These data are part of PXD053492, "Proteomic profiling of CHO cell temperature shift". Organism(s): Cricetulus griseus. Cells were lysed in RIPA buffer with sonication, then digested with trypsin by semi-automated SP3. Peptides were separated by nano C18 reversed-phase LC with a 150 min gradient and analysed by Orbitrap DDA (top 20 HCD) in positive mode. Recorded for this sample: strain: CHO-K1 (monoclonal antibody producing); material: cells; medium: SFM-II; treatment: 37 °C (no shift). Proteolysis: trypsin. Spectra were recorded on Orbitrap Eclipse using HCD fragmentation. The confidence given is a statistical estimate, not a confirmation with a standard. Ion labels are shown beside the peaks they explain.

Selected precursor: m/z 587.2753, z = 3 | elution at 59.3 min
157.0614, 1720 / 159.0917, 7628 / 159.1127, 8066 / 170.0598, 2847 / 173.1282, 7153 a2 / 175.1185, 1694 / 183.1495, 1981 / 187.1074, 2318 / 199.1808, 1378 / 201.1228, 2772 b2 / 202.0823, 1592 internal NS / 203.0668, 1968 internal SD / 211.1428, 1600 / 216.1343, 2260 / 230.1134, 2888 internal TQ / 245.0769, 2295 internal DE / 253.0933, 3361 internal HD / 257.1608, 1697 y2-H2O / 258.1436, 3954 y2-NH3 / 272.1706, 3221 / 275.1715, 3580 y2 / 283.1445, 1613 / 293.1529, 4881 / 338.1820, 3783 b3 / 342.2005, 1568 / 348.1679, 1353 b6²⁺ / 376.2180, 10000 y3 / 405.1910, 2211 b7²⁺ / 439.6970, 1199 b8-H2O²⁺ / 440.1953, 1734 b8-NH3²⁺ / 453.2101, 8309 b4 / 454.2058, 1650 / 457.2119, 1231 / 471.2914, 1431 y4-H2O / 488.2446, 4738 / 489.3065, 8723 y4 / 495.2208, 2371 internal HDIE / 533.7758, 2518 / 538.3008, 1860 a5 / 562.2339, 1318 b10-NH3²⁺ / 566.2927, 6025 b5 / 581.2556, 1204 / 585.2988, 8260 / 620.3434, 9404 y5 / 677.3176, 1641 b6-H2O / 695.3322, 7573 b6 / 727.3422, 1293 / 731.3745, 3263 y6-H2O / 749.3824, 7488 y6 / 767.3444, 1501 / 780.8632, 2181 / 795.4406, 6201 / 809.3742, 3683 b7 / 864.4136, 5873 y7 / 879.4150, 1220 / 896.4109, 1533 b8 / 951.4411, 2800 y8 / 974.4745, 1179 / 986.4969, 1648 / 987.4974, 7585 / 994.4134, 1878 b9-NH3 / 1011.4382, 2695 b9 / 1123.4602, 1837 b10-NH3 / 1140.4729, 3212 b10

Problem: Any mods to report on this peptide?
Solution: No modification to report.

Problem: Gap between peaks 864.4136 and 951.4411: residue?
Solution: The gap comes to 87.0275. The residue that fits is serine (S), residue mass 87.0320.

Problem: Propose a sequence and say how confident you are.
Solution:
* SIHDIENSDEMLTQK: secure

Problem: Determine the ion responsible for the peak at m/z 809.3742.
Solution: For m/z 809.3742, the assignment is b7: the first 7 residues (SIHDIEN), charge 1+.